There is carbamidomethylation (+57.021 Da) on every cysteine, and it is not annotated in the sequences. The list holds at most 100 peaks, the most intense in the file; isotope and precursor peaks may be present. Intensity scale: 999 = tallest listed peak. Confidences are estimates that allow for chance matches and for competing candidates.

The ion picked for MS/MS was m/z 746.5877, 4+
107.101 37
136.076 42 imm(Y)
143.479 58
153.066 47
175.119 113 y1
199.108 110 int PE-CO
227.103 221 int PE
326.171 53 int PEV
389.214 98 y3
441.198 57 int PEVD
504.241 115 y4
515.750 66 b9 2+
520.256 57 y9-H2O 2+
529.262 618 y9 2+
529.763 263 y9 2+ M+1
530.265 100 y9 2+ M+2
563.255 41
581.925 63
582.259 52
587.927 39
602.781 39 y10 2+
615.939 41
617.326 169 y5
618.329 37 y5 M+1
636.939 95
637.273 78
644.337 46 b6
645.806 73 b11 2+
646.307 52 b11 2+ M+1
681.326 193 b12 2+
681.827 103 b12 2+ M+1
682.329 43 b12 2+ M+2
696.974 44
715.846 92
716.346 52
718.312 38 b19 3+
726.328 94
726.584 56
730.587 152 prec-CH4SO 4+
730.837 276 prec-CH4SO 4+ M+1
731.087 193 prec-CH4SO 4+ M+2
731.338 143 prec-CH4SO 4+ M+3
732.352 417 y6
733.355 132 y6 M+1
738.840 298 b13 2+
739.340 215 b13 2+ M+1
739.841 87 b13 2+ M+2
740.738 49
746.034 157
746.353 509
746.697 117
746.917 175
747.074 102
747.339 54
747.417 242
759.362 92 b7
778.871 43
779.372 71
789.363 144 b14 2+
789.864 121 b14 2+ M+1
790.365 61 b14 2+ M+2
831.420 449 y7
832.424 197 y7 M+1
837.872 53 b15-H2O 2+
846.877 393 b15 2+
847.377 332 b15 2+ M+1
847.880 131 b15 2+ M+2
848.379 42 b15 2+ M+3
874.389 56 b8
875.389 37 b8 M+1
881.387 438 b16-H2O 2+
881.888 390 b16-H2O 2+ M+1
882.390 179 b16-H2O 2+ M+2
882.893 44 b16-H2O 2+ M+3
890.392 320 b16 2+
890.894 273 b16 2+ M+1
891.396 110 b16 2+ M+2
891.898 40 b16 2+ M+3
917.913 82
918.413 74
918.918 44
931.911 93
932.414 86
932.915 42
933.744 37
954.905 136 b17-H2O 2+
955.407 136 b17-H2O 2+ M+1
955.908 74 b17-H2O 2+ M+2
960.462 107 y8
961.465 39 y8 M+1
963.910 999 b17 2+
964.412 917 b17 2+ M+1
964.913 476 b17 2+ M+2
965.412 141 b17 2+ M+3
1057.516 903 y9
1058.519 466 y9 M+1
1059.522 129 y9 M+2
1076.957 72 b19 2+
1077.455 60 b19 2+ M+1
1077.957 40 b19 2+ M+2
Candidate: RALTSDDDRPYADTDSM(+15.99)PEVDLDVDR, 99%
Modifications: oxidation on M17
Chemical formula: C121H191N35O51S
Precursor mass error: +2.3 ppm
Share of listed intensity explained: 82%
Cleavages seen: 18 of 25
Organism: Caenorhabditis elegans

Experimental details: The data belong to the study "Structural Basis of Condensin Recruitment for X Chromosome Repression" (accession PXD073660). Derived from Caenorhabditis elegans. Recorded for this sample: treatment: BS3 cross-linking; dose: 0.5 mM BS3; extract: in-gel trypsin digest of cross-linked bands. Proteolysis: trypsin. Which instrument? Orbitrap Ascend.